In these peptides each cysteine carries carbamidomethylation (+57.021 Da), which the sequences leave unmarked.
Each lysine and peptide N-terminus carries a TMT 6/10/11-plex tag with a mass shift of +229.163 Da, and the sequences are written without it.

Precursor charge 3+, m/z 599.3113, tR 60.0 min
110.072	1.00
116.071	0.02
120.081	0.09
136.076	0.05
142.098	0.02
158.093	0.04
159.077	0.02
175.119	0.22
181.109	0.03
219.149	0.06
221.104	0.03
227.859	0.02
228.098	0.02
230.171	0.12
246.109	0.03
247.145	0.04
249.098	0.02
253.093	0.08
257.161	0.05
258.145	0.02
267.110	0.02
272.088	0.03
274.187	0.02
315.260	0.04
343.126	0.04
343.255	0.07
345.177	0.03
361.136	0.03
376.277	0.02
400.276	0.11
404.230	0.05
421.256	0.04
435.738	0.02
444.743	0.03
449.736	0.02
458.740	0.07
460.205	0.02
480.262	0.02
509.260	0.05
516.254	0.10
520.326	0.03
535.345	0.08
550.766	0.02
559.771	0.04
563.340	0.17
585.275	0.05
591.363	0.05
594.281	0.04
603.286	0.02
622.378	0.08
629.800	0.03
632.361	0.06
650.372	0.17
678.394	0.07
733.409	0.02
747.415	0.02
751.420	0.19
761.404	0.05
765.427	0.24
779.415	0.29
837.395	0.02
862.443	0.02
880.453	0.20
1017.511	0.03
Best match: LGYSEHDSSAVFVR (prob. 99%)
Elemental formula: C77[13C]4H123N20[15N]O25 | Calculated mass: 1794.9104 Da | Explained intensity: 92% | Source protein: Cytokine-like nuclear factor N-PAC (Ndf, Q8T079) | Position in protein: 586-599 | Taxon: Drosophila melanogaster | Precursor neutral mass: 1794.912 Da | Order not fixed by the main ion series: none
Fragment assignments: 110.07 = imm(H); 779.42 = b5; 765.43 = y7; 175.12 = y1; 880.45 = y8; 751.42 = a5; 650.37 = b4; 563.34 = b3; 230.17 = intact tag; 400.28 = b2; 516.25 = b7++; 120.08 = imm(F); 253.09 = int(HD); 622.38 = a4; 535.35 = a3; 343.26 = b1; 678.39 = y6; 458.74 = b6++; 219.15 = int(VF-CO); 632.36 = b4-H2O; 761.40 = b5-H2O; 136.08 = imm(Y); 404.23 = y3-NH3; 257.16 = y2-NH3; 591.36 = y5; 509.26 = y9++; 158.09 = y1-NH3; 247.15 = int(VF); 594.28 = b9-H2O++; 559.77 = b8++; 315.26 = a1; 421.26 = y3; 520.33 = y4; 1017.51 = y9; 345.18 = int(SSAV); 361.14 = int(DSSA); 246.11 = int(SSA); 629.80 = b10-H2O++; 449.74 = b6-H2O++; 550.77 = b8-H2O++; 258.15 = int(SAV); 862.44 = y8-H2O; 228.10 = int(SSA-H2O); 747.42 = y7-H2O; 249.10 = int(EH-H2O); 603.29 = b9++; 267.11 = int(EH); 274.19 = y2; 159.08 = int(SA)

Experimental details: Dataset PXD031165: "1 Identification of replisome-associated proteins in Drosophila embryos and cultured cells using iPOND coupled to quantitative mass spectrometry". The sample was taken from Drosophila melanogaster. Sample details: extract: iPOND streptavidin pull-down of EdU-labelled nascent chromatin; multiplexed conditions: EdU pulse and thymidine chase replicates. Cleaved with trypsin. Precursors were fragmented using HCD.